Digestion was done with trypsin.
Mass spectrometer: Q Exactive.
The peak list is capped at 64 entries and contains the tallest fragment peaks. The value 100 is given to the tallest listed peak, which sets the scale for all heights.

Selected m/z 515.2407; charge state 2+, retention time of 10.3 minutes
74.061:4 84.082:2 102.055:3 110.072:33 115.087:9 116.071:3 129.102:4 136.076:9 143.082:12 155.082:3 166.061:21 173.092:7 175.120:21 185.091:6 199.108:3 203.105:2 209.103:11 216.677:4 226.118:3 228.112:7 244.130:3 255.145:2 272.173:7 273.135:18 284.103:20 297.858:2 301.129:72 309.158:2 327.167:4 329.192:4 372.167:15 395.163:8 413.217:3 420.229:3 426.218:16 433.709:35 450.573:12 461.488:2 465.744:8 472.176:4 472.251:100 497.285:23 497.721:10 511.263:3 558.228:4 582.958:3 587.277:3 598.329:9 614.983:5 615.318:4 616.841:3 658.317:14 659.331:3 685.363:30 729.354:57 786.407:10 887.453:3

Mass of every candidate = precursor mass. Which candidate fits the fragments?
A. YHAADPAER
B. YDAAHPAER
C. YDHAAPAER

Choice A (YHAADPAER).

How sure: firm, 99%
Peaks accounted for:
472.251: y4
301.129: b2
729.354: y7
433.709: y8 2+
110.072: imm H
175.120: y1
273.135: a2
372.167: b3
658.317: y6
143.082: int(AA)
209.103: int(HA)
115.087: int(AA-CO)
136.076: imm Y
228.112: y4-NH3 2+
558.228: b5
587.277: y5
102.055: imm E